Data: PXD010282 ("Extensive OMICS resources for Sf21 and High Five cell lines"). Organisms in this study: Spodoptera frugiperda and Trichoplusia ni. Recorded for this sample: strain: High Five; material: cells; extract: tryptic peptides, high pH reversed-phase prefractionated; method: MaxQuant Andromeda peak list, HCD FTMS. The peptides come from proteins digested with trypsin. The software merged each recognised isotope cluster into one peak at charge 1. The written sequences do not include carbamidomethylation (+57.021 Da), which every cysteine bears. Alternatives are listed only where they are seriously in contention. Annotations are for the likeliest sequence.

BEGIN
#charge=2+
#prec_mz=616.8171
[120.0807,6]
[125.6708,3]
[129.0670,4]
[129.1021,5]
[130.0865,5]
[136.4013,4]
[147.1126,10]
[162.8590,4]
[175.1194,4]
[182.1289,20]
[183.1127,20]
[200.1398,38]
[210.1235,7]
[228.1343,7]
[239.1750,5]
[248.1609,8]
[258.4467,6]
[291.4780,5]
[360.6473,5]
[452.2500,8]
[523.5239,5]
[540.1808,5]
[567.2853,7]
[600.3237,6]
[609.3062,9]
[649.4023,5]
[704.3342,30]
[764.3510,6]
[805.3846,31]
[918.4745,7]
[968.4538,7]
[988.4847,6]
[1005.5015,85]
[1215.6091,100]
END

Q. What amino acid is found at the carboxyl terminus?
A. K = lysine.

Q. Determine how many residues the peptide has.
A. 11 residues in total.

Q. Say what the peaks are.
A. [(147.11, "y1"), (248.16, "y2"), (452.25, "y4"), (704.33, "y6"), (805.38, "y7"), (918.47, "y8"), (1005.50, "y9"), (228.13, "b2"), (129.10, "y1-H2O"), (130.09, "y1-NH3"), (988.48, "y9-NH3"), (210.12, "b2-H2O"), (764.35, "b7-NH3"), (968.45, "b9-NH3"), (200.14, "a2"), (120.08, "imm. F")]

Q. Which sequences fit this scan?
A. QVSLTHN[Deamidated]GFTK
Confidence in the match: near certain, 98%

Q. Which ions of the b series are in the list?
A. b2.

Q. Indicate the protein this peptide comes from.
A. PTB domain-containing adapter protein ced-6 isoform X1 (LOC113504275, A0A7E5WNI0, Trichoplusia ni), residues 313 to 323.

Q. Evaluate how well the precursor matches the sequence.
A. Error in ppm: 0.0 (calculated m/z 616.8171).

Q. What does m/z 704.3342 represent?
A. The peak at m/z 704.3342 comes from y6, that is, the last 6 residues (HNGFTK), charge 1+.